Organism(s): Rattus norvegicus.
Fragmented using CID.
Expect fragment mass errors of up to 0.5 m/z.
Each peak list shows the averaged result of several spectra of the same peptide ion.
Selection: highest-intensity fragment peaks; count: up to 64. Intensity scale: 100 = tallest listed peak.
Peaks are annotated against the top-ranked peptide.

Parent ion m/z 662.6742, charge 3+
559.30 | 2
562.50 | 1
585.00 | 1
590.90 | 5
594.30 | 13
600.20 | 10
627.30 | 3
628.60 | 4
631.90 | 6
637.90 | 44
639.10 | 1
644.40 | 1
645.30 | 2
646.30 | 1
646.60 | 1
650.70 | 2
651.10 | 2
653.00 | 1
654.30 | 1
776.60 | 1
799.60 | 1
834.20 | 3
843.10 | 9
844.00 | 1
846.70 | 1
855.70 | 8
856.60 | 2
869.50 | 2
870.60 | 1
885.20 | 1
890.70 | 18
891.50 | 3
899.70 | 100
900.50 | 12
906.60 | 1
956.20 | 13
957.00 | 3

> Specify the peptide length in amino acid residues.
It has 18 residues.

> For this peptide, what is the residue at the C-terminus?
Glycine [G].

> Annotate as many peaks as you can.
y(16)++ at 855.70 | b(15)++ at 843.10 | b(16)++ at 899.70 | b(16)+++ at 600.20 | b(17)++ at 956.20 | b(17)+++ at 637.90 | b(16)-H2O++ at 890.70

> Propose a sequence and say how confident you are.
FESAFLSHVVSQHQSLLG
Estimated confidence: 99%

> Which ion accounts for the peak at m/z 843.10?
m/z 843.10 is b(15)++: the first 15 residues (FESAFLSHVVSQHQS), charge 2+.

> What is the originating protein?
ATP synthase F(1) complex subunit alpha, mitochondrial (Atp5f1a, P15999), residues 507 to 524.

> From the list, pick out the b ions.
b15, b16 and b17.

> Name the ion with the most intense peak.
Ion: b(16)++. m/z: 899.70. Corresponds to the first 16 residues (FESAFLSHVVSQHQSL), charge 2+.